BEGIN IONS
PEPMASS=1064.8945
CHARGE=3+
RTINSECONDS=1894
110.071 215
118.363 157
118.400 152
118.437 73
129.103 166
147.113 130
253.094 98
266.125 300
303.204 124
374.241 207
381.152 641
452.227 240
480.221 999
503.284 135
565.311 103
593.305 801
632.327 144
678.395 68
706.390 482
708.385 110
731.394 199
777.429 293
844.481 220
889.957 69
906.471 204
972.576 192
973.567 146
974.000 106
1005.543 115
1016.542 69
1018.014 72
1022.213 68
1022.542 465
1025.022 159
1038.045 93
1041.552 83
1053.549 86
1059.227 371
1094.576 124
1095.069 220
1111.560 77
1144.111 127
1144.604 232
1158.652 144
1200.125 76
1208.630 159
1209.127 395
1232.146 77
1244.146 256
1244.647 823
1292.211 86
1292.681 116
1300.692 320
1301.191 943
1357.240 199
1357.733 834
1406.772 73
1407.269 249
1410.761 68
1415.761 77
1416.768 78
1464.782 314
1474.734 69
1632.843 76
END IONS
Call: AGHDVILAEVNKSNLTDEQWKIVEEAGVK
Match confidence: secure
Other contenders: none found
PTMs: none | Monoisotopic mass: 3191.6463 Da | Cleavages seen: 19 of 28 | From protein: H(2)-forming methylenetetrahydromethanopterin dehydrogenase related protein (hmdII, Q6LWJ3) | Protein positions: 42-70 | Organism: Methanococcus maripaludis | Stretches of unproven order: A1-G2, N11-D17, E18-Q19, G27-V28
Fragment matches: H immonium 110.071 | y1-H2O 129.103 | y1 147.113 | int. HD 253.094 | b3 266.125 | y3 303.204 | y4 374.241 | b4 381.152 | a5 452.227 | b5 480.221 | y5 503.284 | a6 565.311 | b6 593.305 | y6 632.327 | a7 678.395 | b7 706.390 | y12^2 708.385 | y7 731.394 | b8 777.429 | y8 844.481 | b9 906.471 | y9 972.576 | b10 1005.543 | b19^2 1018.014 | y27^3 1022.213 | precursor-NH3^3 1059.227 | y19^2 1094.576 | y19^2 isotope 1095.069 | y20^2 1144.111 | y20^2 isotope 1144.604 | y10 1158.652 | y21-NH3^2 1200.125 | y21^2 1208.630 | y21^2 isotope 1209.127 | y22^2 1244.146 | y23^2 1300.692 | y23^2 isotope 1301.191 | y24^2 1357.240 | y25^2 1406.772 | y12 1415.761 | y12 isotope 1416.768

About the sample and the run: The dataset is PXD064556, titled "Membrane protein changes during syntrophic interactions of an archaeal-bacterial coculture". The study covers Nitratidesulfovibrio vulgaris str. Hildenborough and Methanococcus maripaludis S2. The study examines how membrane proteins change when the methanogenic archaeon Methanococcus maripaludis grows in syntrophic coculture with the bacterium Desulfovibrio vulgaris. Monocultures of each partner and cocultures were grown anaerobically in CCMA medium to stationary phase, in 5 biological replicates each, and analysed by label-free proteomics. The sample: treatment: monoculture; material: whole cells; medium: CCMA medium, anaerobic, 37 °C; time: stationary phase. The protease here was trypsin. Note that the data were acquired on Orbitrap Exploris 480 with HCD fragmentation.